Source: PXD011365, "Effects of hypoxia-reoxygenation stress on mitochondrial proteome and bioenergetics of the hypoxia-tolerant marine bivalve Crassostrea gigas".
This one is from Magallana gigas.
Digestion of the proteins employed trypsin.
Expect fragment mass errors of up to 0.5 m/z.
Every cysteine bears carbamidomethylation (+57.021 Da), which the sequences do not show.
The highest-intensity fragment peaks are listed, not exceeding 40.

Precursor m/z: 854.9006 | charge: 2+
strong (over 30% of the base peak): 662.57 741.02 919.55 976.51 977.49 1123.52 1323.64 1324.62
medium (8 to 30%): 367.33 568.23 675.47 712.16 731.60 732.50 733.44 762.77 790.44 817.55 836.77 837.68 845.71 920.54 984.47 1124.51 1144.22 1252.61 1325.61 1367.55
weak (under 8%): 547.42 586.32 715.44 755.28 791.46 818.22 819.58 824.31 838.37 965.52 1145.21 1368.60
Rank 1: EVLDEFGEDQDTLAK (near certain, 99%)
PTMs: none
Elemental formula: C73H113N17O30
Theoretical neutral mass: 1707.7839 Da
Precursor mass error: +1.6 ppm
Matched intensity: 53%
Cleavages seen: 8 of 14
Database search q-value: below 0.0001
Measured neutral mass: 1707.787 Da
Fragment annotation:
547.42: y5
568.23: b5-H2O
586.32: b5
675.47: y6
715.44: b6-H2O
733.44: b6
741.02: y13++
790.44: y7 or b7
845.71: prec-H2O++
919.55: y8
920.54: y8 isotope
976.51: y9
977.49: y9 isotope
1123.52: y10
1124.51: y10 isotope
1252.61: y11
1367.55: y12
1368.60: y12 isotope